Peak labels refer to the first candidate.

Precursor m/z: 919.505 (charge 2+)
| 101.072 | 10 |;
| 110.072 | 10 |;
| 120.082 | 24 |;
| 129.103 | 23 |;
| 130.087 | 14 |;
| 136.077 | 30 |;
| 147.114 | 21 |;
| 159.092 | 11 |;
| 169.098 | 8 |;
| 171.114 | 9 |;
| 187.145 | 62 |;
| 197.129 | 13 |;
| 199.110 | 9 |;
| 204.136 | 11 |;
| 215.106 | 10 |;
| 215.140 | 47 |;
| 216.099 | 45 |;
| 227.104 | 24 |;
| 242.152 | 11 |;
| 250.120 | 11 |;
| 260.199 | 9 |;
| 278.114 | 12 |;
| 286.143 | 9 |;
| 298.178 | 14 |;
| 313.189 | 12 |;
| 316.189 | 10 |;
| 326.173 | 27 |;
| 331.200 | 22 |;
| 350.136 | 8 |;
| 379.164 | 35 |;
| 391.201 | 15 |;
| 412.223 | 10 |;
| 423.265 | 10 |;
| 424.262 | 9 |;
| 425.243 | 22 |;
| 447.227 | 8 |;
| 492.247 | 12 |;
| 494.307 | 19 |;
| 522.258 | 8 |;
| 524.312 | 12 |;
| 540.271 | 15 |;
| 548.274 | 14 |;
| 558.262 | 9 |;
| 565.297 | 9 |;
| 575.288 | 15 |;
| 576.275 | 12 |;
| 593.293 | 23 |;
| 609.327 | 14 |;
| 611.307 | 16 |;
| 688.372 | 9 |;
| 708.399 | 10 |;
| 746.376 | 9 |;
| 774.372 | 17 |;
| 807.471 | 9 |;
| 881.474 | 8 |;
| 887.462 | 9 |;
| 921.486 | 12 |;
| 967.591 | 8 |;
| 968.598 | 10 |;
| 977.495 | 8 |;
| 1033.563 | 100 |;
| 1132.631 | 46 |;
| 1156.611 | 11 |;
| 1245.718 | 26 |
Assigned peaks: 1033.563 [y9]; 187.145 [a2]; 215.140 [b2]; 1132.631 [y10]; 216.099 [int TN]; 379.164 [int TNY]; 136.077 [immonium Y]; 326.173 [int VPE]; 1245.718 [y11]; 227.104 [int PE]; 593.293 [b5]; 129.103 [y1-18]; 425.243 [int VPEV]; 147.114 [y1]; 494.307 [y4]; 611.307 [int PEVVDA]; 391.201 [int NYI]; 575.288 [b5-18]; 540.271 [int PEVVD]; 609.327 [y5]; 298.178 [b3-18]; 130.087 [y1-17]; 197.129 [b2-18]; 576.275 [b5-17]; 492.247 [int LTNY]; 278.114 [int NY]; 250.120 [int NY-28]; 316.189 [b3]; 708.399 [y6]; 412.223 [b4-18]; 423.265 [y3]; 215.106 [int VD]; 286.143 [int VDA]; 199.110 [int PE-28]; 260.199 [y2]; 807.471 [y7]; 688.372 [b6-18]; 350.136 [int DAY]
What it could be:
1) TLTNYIVPEVVDAYIK | 0.99
Modifications: none; Theoretical neutral mass: 1836.9873 Da; Matched intensity: 74%; Bond coverage: 12 of 15; Protein match: Mitochondrial import inner membrane translocase subunit TIM44 (TIM44, Q5A7M2); Protein positions: 285-300; Observed mass: 1836.995 Da; Order not fixed by the main ion series: T1-L2, N4-Y5, P8-E9

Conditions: In terms of species, the sample is from Candida albicans. Experimental condition: material: isolated mitochondria; extract: FASP trypsin digest. The protease here was trypsin. Mass spectrometer: LTQ Orbitrap Elite. Fragmentation method: HCD.